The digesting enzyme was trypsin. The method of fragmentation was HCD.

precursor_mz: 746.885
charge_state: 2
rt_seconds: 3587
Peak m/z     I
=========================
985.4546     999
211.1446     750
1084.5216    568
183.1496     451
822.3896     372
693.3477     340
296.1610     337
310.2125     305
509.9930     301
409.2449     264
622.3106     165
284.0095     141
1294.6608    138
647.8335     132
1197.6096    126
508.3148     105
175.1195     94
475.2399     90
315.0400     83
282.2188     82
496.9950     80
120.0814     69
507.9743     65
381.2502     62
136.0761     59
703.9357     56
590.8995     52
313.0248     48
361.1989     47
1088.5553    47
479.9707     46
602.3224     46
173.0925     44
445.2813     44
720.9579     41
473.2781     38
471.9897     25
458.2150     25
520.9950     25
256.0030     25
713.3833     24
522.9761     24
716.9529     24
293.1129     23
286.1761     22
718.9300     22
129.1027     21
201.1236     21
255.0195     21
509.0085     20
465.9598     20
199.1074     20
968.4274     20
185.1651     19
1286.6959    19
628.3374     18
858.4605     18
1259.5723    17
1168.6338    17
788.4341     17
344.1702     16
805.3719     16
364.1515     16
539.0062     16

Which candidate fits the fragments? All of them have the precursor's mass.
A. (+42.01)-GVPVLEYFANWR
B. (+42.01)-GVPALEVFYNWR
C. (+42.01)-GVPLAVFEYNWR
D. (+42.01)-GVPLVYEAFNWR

Option: D; peptide: (+42.01)-GVPLVYEAFNWR. b and y ions matched in the spectrum: 11 for A, 8 for B, 10 for C and 15 for D.

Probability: 0.99
Ion assignments: 985.4546 (y7), 211.1446 (int PL), 1084.5216 (y8), 183.1496 (int PL-CO), 822.3896 (y6), 693.3477 (y5), 296.1610 (b3), 310.2125 (int VPL), 409.2449 (b4), 622.3106 (y4), 1294.6608 (y10), 647.8335 (y10(2+)), 1197.6096 (y9), 508.3148 (b5), 175.1195 (y1), 475.2399 (y3), 120.0814 (immonium F), 381.2502 (a4), 136.0761 (immonium Y), 361.1989 (y2), 602.3224 (int PLVYE), 473.2781 (int PLVY), 458.2150 (y3-NH3), 293.1129 (int YE), 199.1074 (b2), 968.4274 (y7-NH3), 344.1702 (y2-NH3), 805.3719 (y6-NH3), 364.1515 (int YEA)